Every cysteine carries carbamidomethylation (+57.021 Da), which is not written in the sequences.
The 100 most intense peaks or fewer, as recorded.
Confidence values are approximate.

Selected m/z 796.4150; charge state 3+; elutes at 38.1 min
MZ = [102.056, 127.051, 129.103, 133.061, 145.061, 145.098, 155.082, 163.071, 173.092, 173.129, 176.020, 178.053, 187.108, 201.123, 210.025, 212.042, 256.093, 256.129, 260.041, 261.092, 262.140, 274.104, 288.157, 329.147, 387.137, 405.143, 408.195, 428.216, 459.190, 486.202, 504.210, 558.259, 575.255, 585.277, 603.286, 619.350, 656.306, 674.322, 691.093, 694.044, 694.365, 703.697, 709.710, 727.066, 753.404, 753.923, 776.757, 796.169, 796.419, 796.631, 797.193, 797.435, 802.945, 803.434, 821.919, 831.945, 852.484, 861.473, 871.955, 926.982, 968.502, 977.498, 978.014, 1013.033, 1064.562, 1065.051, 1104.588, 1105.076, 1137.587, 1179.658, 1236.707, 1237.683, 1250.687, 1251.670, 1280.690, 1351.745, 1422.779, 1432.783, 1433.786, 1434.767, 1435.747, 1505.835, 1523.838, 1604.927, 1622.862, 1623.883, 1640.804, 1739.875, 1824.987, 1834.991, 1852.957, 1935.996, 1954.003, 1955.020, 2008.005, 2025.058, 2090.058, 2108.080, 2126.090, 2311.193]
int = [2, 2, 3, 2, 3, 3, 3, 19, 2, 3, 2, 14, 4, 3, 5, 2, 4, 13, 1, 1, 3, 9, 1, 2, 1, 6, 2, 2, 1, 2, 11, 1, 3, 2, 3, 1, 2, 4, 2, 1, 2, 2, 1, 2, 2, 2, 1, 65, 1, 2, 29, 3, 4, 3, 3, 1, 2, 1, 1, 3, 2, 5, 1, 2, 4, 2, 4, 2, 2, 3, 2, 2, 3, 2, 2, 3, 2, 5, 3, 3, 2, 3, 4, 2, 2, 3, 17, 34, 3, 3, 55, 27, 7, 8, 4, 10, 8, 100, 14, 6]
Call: GSEMVVAGKLQDRGPDVLTATVSG (confidence 99%)
Modified residues: none
Elemental formula: C100H171N29O36S
Precursor error: +2.9 ppm
Share of listed intensity explained: 59%
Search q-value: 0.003
Species: Homo sapiens
Order taken from the database: G1-S2, G8-D16, S23-G24
Explained peaks: {"102.056": "imm. E", "127.051": "b2-H2O", "145.061": "b2", "145.098": "internal TA-CO", "155.082": "internal GP", "163.071": "y2", "173.092": "internal TA", "173.129": "internal TV-CO", "187.108": "internal VS", "201.123": "internal TV", "256.093": "b3-H2O", "261.092": "internal EM", "262.140": "y3", "274.104": "b3", "288.157": "internal TVS", "387.137": "b4-H2O", "405.143": "b4", "486.202": "b5-H2O", "504.210": "b5", "585.277": "b6-H2O", "603.286": "b6", "656.306": "b7-H2O", "674.322": "b7", "926.982": "b18++", "968.502": "b19-H2O++", "977.498": "b19++", "1013.033": "b20++", "1640.804": "b16", "1739.875": "b17", "1852.957": "b18", "1935.996": "b19-H2O", "1954.003": "b19", "1955.020": "b19 13C", "2008.005": "b20-NH3", "2025.058": "b20", "2108.080": "b21-H2O", "2126.090": "b21"}

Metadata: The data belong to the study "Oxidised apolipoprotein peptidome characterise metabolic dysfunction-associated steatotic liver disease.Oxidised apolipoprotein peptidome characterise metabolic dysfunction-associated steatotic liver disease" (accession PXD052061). The specimen is from Homo sapiens. The sample: material: serum. Protease treatment was omitted before the peptides were measured. Spectra were acquired on Q Exactive.